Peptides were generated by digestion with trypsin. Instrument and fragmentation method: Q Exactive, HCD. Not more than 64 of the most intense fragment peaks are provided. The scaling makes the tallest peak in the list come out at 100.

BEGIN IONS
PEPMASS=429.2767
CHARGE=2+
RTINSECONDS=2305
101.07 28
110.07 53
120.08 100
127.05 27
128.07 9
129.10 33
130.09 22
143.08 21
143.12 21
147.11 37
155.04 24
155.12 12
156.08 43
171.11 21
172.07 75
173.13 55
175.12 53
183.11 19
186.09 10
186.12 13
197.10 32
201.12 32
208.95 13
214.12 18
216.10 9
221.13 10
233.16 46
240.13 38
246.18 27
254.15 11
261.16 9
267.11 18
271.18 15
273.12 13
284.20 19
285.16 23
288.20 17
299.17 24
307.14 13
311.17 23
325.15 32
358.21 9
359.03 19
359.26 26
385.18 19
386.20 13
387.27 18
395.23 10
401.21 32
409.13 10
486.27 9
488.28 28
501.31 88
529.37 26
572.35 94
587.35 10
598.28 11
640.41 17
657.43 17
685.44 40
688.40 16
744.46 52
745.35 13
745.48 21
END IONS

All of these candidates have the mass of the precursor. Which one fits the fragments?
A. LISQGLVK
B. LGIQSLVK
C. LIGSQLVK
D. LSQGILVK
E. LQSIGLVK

Option D: LSQGILVK.

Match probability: 99%
Matched peaks:
101.07 → imm(Q)
129.10 → y1-H2O
130.09 → y1-NH3
147.11 → y1
173.13 → a2
183.11 → b2-H2O
201.12 → b2
246.18 → y2
273.12 → internal SQG
284.20 → internal GIL
299.17 → internal QGI
311.17 → b3-H2O
358.21 → a4
359.26 → y3
386.20 → b4
529.37 → y5
640.41 → y6-NH3
657.43 → y6
744.46 → y7